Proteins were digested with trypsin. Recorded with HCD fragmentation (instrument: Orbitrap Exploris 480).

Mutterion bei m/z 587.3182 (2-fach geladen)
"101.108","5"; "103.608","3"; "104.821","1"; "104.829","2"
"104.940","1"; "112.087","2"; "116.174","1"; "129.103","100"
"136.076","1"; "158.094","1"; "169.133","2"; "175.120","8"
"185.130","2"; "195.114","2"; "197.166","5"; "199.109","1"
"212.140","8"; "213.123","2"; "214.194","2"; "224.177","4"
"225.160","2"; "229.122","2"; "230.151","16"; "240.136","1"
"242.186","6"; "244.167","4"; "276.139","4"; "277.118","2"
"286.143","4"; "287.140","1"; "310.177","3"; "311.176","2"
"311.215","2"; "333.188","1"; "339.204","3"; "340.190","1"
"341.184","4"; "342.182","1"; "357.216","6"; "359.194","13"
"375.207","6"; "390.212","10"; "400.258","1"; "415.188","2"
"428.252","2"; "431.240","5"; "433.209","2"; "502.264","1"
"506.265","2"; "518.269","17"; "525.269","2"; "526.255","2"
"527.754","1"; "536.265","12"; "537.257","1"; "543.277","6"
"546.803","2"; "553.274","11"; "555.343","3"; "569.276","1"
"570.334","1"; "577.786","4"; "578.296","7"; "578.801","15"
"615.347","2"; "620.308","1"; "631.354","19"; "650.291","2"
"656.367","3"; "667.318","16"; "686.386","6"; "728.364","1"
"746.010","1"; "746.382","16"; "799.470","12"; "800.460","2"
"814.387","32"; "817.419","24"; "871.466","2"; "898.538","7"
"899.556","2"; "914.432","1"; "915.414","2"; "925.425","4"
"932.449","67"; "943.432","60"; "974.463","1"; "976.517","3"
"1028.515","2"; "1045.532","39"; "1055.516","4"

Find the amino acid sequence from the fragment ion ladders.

The precursor is at m/z 587.3182, its charge is 2+, and its neutral mass is 1172.622 Da.

With water plus a proton (19.018) as the starting point, the y ladder from the C-terminus reads:
y1 175.120: +156.102 = R
y(n) 431.240: +256.120 = a mass that would fit Q + Q
y(n) 518.269: +87.029 = S
y(n) 631.354: +113.085 = L/I
y(n) 746.382: +115.028 = D
y(n) 817.419: +71.037 = A
y(n) 932.449: +115.030 = D
y(n) 1045.532: +113.083 = L/I
MH+ minus the last y ion: 128.10 = K

In the b series, reading runs from the N-terminus and begins at a proton (1.007):
b2 242.186: +241.179 = a mass that would fit K + L/I
b3 357.216: +115.030 = D
b4 428.252: +71.036 = A
b5 543.277: +115.025 = D
b6 656.367: +113.090 = L/I
b(n) 871.466: +215.099 = a mass that would fit N + T, or Q + S
What is left from the last b ion to MH+ less water: 284.15 = a mass that would fit Q + R

From b 871.466, y 431.240 and the neutral mass: 128.07 = a mass that would fit Q, or A + G
From b 871.466, y 175.120 and the neutral mass: 128.05 = Q

Putting the steps together: KLDADLS[128.07]QR. This is not a full sequence. L = Leu or Ile.

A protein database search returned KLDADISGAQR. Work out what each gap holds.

Gap 128.07 -> GA (128.059)
Total: 1172.615 Da calculated, 1172.622 Da from the precursor.

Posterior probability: 99%
Fragment assignments: y1 +R 175.120, y4 +GAQ 431.240, y5 +S 518.269, y6 +I 631.354, y7 +D 746.382, y8 +A 817.419, y9 +D 932.449, y10 +L 1045.532, b2 +KL 242.186, b3 +D 357.216, b4 +A 428.252, b5 +D 543.277, b6 +I 656.367, b9 +SGA 871.466, y1-NH3 158.094, y7-H2O 728.364, y9-H2O 914.432, y9-NH3 915.414, y10-NH3 1028.515, b2-H2O 224.177, b2-NH3 225.160, b3-H2O 339.204, b3-NH3 340.190, b5-H2O 525.269, b5-NH3 526.255, a1 101.108, a2 214.194, a4 400.258, precursor-NH3++ 578.801, immonium R-NH3 112.087
Probably co-isolated: TKEFNYGTGR [z=2] - b2 230.151, y3 333.188, b3 359.194, y4 390.212, b4 506.265, y5 553.274, b5 620.308, y6 667.318, y7 814.387, y8 943.432